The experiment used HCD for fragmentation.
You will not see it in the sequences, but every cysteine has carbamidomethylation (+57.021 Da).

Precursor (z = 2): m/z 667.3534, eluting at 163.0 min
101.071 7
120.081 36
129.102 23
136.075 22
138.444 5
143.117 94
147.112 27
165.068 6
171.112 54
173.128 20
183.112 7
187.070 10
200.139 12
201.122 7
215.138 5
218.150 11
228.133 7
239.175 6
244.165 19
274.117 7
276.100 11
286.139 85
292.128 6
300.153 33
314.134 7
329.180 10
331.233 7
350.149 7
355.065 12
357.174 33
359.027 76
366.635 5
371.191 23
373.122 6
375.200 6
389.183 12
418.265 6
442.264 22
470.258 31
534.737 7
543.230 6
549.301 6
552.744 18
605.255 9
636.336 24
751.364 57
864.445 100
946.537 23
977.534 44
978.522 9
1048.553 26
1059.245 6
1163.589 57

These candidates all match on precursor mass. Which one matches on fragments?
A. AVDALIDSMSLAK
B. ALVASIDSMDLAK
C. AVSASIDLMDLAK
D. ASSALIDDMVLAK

Chosen: A (AVDALIDSMSLAK). A count of matched b and y ions gives 14 for A, 4 for B, 6 for C and 3 for D.

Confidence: firm
Identified fragments:
129.102,y1-H2O
143.117,a2
147.112,y1
171.112,b2
187.070,DA internal
200.139,y2-H2O
201.122,y2-NH3
218.150,y2
286.139,b3
300.153,DAL internal
329.180,a4
331.233,y3
357.174,b4
418.265,y4
442.264,a5
470.258,b5
549.301,y5
636.336,y6
751.364,y7
864.445,y8
977.534,y9
1163.589,y11